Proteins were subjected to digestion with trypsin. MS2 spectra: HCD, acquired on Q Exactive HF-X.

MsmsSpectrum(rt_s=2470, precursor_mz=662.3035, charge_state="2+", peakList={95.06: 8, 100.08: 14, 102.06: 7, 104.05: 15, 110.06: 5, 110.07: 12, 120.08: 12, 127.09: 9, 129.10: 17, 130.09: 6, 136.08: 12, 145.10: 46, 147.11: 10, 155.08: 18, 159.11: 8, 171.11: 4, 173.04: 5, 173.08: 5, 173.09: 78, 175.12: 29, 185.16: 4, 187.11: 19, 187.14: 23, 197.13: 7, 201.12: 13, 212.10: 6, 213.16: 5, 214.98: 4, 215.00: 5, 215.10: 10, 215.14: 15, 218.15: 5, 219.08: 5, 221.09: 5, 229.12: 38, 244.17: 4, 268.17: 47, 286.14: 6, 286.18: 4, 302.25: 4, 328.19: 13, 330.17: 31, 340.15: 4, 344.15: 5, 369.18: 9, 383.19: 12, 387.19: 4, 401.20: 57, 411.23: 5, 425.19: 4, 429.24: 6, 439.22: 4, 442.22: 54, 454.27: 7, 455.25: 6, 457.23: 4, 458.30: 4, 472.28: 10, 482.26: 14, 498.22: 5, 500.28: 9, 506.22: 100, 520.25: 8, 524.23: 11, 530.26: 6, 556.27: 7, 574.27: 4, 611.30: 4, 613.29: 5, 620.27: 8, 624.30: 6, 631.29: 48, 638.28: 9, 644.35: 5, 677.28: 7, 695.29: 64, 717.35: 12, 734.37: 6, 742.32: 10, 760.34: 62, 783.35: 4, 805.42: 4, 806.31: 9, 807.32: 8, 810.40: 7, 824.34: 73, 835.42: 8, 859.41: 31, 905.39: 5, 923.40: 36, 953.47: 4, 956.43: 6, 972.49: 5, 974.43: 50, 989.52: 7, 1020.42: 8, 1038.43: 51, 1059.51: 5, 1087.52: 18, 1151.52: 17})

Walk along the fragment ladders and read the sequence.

Neutral mass 1322.592 Da (precursor m/z 662.3035, 2+).

y series, reading in from the C-terminus, initial value water plus a proton (19.018):
y1 175.12: +156.10 = R
y ion 524.23: +349.11 = an unresolved gap
y ion 638.28: +114.05 = N
y ion 695.29: +57.01 = G
y ion 824.34: +129.05 = E
y ion 923.40: +99.06 = V
y ion 1038.43: +115.03 = D
y ion 1151.52: +113.09 = L/I
The last y ion falls 172.08 short of MH+, which corresponds to a gap that could be A + T

The b ladder begins at 1.007 (a proton) and is read from the N-terminus:
b2 173.09: +172.08 = a gap that could be A + T
b3 286.18: +113.09 = L/I
b4 401.20: +115.02 = D
b5 500.28: +99.08 = V

What the steps support is [172.08 Da]LDVEGN[349.11 Da]R; they leave the rest open. Read L as L or I.

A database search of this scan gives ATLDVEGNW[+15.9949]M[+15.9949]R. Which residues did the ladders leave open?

AT accounts for the 172.08 gap (calc. 172.085).
W[+15.9949]M[+15.9949] accounts for the 349.11 gap (calc. 349.110).
Peptide mass: 1322.593 Da (calculated).

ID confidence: very likely, 90%
What each peak is:
- 102.06: E immonium
- 104.05: M immonium
- 145.10: a(2)
- 155.08: b(2)-H2O
- 173.09: b(2)
- 175.12: y(1)
- 187.11: int. DV-CO
- 187.14: int. TL-CO
- 197.13: int. TL-H2O
- 201.12: int. LD-CO
- 215.10: int. DV
- 215.14: int. TL
- 229.12: int. LD
- 268.17: b(3)-H2O
- 286.14: int. VEG
- 286.18: b(3)
- 328.19: int. LDV
- 330.17: int. TLD
- 344.15: int. DVE
- 383.19: b(4)-H2O
- 401.20: b(4)
- 429.24: int. TLDV
- 457.23: int. LDVE
- 472.28: a(5)
- 482.26: b(5)-H2O
- 500.28: b(5)
- 506.22: y(3)-H2O
- 524.23: y(3)
- 611.30: b(6)-H2O
- 620.27: y(4)-H2O
- 631.29: y(5)-CH4SO
- 638.28: y(4)
- 695.29: y(5)
- 760.34: y(6)-CH4SO
- 783.35: b(8)-NH3
- 824.34: y(6)
- 859.41: y(7)-CH4SO
- 905.39: y(7)-H2O
- 923.40: y(7)
- 974.43: y(8)-CH4SO
- 1020.42: y(8)-H2O
- 1038.43: y(8)
- 1087.52: y(9)-CH4SO
- 1151.52: y(9)